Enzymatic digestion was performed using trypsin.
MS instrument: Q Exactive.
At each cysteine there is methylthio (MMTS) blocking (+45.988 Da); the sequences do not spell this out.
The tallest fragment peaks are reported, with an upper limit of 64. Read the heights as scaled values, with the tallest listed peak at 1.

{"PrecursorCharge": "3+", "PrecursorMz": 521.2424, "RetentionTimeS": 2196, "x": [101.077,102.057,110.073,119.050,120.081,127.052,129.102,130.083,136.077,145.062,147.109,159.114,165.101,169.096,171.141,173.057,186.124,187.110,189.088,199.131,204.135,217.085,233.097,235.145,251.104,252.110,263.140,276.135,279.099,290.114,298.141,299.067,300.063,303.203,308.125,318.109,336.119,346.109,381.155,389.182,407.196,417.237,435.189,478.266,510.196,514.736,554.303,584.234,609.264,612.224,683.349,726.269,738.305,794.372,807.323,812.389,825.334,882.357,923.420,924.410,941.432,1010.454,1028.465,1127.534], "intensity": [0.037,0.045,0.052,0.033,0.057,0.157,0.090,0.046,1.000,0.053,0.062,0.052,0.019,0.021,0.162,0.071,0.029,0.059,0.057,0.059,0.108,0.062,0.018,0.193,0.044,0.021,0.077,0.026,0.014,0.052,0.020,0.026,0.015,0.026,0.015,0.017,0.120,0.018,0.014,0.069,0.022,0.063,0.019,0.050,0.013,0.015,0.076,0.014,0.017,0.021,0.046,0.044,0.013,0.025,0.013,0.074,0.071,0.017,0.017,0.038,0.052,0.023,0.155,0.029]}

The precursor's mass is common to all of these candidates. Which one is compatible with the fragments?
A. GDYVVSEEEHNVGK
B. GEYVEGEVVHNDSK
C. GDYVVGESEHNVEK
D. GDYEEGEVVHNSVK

The answer is A, GDYVVSEEEHNVGK. How many b and y ions match? 12 for A, 0 for B, 6 for C and 2 for D.

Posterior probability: 99%
Peak identities: 204.135 (y2), 303.203 (y3), 554.303 (y5), 683.349 (y6), 812.389 (y7), 941.432 (y8), 1028.465 (y9), 514.736 (y9 2+), 1127.534 (y10), 173.057 (b2), 336.119 (b3), 435.189 (b4), 129.102 (y1-H2O), 186.124 (y2-H2O), 187.110 (y2-NH3), 794.372 (y7-H2O), 923.420 (y8-H2O), 924.410 (y8-NH3), 1010.454 (y9-H2O), 318.109 (b3-H2O), 145.062 (a2), 308.125 (a3), 407.196 (a4), 235.145 (int YV-CO), 251.104 (int DY-CO), 252.110 (int HN), 263.140 (int YV), 279.099 (int DY), 381.155 (int EHN), 510.196 (int EEHN), 110.073 (immonium H), 136.077 (immonium Y)